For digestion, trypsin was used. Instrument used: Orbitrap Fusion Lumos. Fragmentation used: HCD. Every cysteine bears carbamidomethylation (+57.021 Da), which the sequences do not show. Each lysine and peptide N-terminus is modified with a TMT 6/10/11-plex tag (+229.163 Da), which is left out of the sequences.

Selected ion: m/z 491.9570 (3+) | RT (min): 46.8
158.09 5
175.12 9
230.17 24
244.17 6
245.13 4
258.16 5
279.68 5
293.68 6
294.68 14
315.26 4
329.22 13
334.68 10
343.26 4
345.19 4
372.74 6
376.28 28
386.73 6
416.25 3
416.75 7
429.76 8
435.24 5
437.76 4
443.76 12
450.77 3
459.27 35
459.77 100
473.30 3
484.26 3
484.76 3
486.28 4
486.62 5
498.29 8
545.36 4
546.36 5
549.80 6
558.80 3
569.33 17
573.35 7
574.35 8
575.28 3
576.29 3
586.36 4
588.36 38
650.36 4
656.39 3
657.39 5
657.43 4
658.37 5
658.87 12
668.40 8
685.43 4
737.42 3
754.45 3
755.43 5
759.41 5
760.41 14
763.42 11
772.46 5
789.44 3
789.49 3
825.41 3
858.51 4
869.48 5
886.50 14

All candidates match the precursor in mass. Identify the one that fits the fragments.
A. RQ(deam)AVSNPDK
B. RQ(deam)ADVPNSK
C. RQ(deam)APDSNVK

Answer: A, RQ(deam)AVSNPDK.

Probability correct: 99%
Assigned peaks: {"230.17": "cleaved tag", "258.16": "b2^2", "293.68": "b3^2", "294.68": "y3^2", "376.28": "y1", "386.73": "b5^2", "435.24": "b6-17^2", "443.76": "b6^2", "473.30": "y2-18", "486.28": "precursor-17^3", "486.62": "precursor-17^3 13C", "498.29": "b2-17", "549.80": "b8^2", "569.33": "b3-17", "586.36": "b3", "588.36": "y3", "657.43": "a4", "668.40": "b4-17", "685.43": "b4", "754.45": "b5-18", "755.43": "b5-17", "772.46": "b5", "789.44": "y5", "858.51": "a6", "869.48": "b6-17", "886.50": "b6"}